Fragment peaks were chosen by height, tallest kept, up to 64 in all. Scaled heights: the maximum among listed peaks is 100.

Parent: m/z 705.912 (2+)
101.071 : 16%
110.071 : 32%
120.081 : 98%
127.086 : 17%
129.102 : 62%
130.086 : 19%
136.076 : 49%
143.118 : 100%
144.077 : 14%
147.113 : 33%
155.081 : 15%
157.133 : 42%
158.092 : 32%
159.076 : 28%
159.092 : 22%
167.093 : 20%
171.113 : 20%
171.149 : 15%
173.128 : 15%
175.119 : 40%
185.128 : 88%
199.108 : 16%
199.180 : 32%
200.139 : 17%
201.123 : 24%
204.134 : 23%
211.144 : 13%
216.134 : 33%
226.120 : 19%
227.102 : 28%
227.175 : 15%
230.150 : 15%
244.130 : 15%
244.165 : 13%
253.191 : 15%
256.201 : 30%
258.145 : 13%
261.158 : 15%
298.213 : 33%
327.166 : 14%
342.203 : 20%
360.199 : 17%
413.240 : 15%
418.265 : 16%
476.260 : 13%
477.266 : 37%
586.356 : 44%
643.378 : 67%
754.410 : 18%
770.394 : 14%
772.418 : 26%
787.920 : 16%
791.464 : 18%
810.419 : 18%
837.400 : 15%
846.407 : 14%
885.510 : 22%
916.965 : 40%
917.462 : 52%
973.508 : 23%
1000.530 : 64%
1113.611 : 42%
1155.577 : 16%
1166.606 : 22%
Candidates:
* IAILDIE[+57.0215]PQTLK - possible
Neutral mass: 1409.809 Da
Fragment matches: 101.071 immonium Q, 129.102 y1-H2O, 130.086 y1-NH3, 147.113 y1, 157.133 a2, 185.128 b2, 298.213 b3, 327.166 int. PQT, 342.203 int. ILD, 413.240 int. AILD, 586.356 y5, 754.410 y6-H2O, 772.418 y6, 885.510 y7, 1000.530 y8, 1113.611 y9

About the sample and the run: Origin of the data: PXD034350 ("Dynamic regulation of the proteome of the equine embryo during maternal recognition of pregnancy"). The sample originates from Equus caballus. Sample conditions: material: embryo (conceptus). Digestion was done with trypsin. These are HCD spectra acquired on Q Exactive HF.